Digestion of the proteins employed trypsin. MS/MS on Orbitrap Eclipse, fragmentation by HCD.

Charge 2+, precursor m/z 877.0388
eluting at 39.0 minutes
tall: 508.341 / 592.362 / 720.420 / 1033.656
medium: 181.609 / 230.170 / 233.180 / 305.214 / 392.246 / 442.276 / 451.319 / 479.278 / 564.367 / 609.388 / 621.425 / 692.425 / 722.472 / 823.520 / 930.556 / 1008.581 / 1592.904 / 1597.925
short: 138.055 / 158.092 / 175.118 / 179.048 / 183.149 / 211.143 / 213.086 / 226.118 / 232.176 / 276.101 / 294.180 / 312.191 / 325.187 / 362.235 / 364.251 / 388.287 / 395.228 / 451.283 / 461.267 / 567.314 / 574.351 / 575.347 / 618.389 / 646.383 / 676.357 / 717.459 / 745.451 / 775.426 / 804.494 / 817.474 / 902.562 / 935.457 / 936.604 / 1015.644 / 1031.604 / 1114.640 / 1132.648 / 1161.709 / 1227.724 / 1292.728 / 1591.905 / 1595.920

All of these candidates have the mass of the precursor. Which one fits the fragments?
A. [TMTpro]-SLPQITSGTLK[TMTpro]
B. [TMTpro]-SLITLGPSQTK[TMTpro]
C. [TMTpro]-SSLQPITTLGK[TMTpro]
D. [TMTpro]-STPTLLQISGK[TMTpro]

Best fit: C

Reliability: very high
Marked peaks: 720.420: b4, 1033.656: y7, 508.341: y2, 592.362: b3, 479.278: b2, 392.246: b1, 823.520: y5, 451.319: y1, 305.214: intact tag, 564.367: a3, 621.425: y3, 722.472: y4, 692.425: a4, 930.556: b6, 574.351: b3-H2O, 451.283: a2, 461.267: b2-H2O, 183.149: internal-PI-CO, 1031.604: b7, 1114.640: b8-H2O, 364.251: a1, 312.191: internal-PIT, 902.562: a6, 226.118: internal-QP, 294.180: internal-PIT-H2O, 1132.648: b8, 817.474: b5, 211.143: internal-PI, 1015.644: y7-H2O, 1161.709: y8, 936.604: y6, 1227.724: b9-H2O